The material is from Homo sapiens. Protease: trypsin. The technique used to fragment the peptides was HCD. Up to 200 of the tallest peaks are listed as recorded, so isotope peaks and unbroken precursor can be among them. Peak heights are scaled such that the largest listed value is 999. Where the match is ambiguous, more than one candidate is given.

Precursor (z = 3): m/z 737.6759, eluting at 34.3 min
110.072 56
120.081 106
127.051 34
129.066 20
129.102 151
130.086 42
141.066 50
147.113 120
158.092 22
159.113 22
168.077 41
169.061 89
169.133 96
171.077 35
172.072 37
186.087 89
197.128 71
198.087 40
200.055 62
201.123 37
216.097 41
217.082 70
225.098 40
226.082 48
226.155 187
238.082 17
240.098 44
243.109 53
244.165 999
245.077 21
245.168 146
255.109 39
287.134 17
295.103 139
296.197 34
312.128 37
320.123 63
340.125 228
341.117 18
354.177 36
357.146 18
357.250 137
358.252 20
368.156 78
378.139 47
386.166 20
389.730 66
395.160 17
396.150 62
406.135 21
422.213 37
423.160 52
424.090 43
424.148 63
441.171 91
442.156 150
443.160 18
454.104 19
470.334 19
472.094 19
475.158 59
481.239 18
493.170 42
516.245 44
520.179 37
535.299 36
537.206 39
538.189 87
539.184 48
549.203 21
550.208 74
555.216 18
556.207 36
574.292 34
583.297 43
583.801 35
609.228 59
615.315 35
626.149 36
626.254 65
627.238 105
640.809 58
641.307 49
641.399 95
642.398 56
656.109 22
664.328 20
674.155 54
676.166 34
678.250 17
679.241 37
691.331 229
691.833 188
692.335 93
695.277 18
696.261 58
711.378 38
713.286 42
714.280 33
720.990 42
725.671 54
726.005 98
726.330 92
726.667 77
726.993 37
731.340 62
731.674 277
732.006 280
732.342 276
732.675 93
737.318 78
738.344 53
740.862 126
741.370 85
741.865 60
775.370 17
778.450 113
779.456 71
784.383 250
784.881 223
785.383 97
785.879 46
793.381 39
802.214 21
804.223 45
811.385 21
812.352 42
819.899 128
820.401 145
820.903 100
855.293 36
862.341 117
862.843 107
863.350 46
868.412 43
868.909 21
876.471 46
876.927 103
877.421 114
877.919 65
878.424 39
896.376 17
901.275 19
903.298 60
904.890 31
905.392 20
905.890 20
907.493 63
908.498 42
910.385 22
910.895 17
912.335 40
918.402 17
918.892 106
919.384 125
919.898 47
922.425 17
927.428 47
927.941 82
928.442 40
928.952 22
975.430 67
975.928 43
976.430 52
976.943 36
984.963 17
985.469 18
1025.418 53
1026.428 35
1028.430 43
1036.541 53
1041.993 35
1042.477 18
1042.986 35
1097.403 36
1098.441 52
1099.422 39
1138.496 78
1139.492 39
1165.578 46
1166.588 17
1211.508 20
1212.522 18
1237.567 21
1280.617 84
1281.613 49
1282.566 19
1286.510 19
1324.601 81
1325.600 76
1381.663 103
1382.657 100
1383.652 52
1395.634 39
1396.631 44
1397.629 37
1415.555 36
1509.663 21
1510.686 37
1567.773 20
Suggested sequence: QGGN(deam)TNASVTDEEEHGNILPK
Estimated confidence: weak, 55%
Runners-up: QGGNTN(deam)ASVTDEEEHGNILPK (weak, 45%)
Positional isomers that this scan does not fully resolve.
Protein: WD repeat-containing protein 53 (WDR53, Q7Z5U6); Observed mass: 2210.006 Da
Ions assigned, assuming the first: 244.165 -> y2; 732.006 -> p-H2O^3+i; 731.674 -> p-H2O^3; 732.342 -> p-H2O^3+2i; 784.383 -> y14^2; 691.331 -> y12^2; 340.125 -> b4-H2O; 784.881 -> y14^2+i; 691.833 -> y12^2+i; 226.155 -> y2-H2O; 129.102 -> y1-H2O; 442.156 -> b5-NH3; 245.168 -> y2+i; 820.401 -> y15^2+i; 357.250 -> y3; 819.899 -> y15^2; 740.862 -> y13^2; 147.113 -> y1; 862.341 -> b17-H2O^2; 877.421 -> y16^2+i; 778.450 -> y7; 862.843 -> b17-H2O^2+i; 918.892 -> b18-H2O^2; 627.238 -> b7-NH3; 1381.663 -> y12; 876.927 -> y16^2; 1382.657 -> y12+i; 820.903 -> y15^2+2i; 785.383 -> y14^2+2i; 641.399 -> y6; 692.335 -> y12^2+2i; 732.675 -> p-H2O^3+3i; 441.171 -> b5-H2O; 186.087 -> b2; 169.061 -> b2-NH3; 1280.617 -> y11; 779.456 -> y7+i; 217.082 -> internal N(deam)T; 975.430 -> b19-H2O^2; 389.730 -> y7^2; 626.254 -> b7-H2O; 877.919 -> y16^2+2i; 907.493 -> y8; 396.150 -> internal EEH; 640.809 -> y11^2; 110.072 -> immonium H; 642.398 -> y6+i; 243.109 -> b3; 1036.541 -> y9; 976.430 -> b19-H2O^2+2i; 1383.652 -> y12+2i; 641.307 -> y11^2+i; 1281.613 -> y11+i; 226.082 -> b3-NH3; 378.139 -> internal EEH-H2O; 863.350 -> b17-H2O^2+2i; 785.879 -> y14^2+3i; 1165.578 -> y10; 868.412 -> y16-NH3^2; 1028.430 -> b11-H2O; 975.928 -> b19-H2O^2+i; 583.297 -> y10^2; 130.086 -> y1-NH3; 812.352 -> b9-H2O; 713.286 -> b8-H2O; 908.498 -> y8+i; 168.077 -> b2-H2O; 216.097 -> internal TN; 198.087 -> internal TN-H2O; 225.098 -> b3-H2O; 878.424 -> y16^2+3i; 172.072 -> internal GN; 422.213 -> internal HGNI; 201.123 -> internal VT; 1415.555 -> b14-H2O; 556.207 -> b6-NH3; 583.801 -> y10^2+i; 1041.993 -> y20^2; 574.292 -> y10-H2O^2; 714.280 -> b8-NH3; 158.092 -> a2; 245.077 -> internal DE; 811.385 -> y15-NH3^2; 868.909 -> y16-NH3^2+i; 358.252 -> y3+i; 1567.773 -> y14; 470.334 -> y4; 1286.510 -> b13-H2O; 985.469 -> y18^2+i; 555.216 -> b6-H2O; 443.160 -> b5-NH3+i; 984.963 -> y18^2; 775.370 -> y14-H2O^2; 1166.588 -> y10+i; 287.134 -> internal TNA